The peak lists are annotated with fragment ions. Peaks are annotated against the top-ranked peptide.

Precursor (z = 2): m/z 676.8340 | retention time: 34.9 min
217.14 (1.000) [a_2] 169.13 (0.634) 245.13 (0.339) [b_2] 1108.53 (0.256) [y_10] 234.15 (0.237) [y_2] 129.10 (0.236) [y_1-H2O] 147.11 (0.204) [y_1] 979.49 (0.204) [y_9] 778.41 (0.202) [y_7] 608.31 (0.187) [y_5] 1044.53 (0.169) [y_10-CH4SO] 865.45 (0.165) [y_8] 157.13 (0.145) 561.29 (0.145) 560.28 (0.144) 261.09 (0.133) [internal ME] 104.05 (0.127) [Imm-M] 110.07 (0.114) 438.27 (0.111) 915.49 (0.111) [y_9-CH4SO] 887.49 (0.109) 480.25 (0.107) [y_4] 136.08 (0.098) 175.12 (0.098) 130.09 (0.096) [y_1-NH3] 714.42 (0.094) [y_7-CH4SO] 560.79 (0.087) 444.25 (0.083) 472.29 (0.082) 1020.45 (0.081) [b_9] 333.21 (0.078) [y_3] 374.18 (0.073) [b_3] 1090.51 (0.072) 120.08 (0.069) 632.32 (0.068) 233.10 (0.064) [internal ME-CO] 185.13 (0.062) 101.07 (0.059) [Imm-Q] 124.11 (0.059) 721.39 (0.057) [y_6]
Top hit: IMENSGIQM[+15.9949]VSK (confidence 99%)
Formula: C55H97N15O20S2 | Theoretical neutral mass: 1351.6476 Da | Intensity explained: 66% | Cleavages seen: 10 of 11 | Species: Homo sapiens

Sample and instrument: Species: Homo sapiens. Sample conditions: treatment: SP1 motif DNA; method: label-free; digestion: trypsin and LysC. The proteins underwent trypsin digestion. Method used for fragmentation: HCD.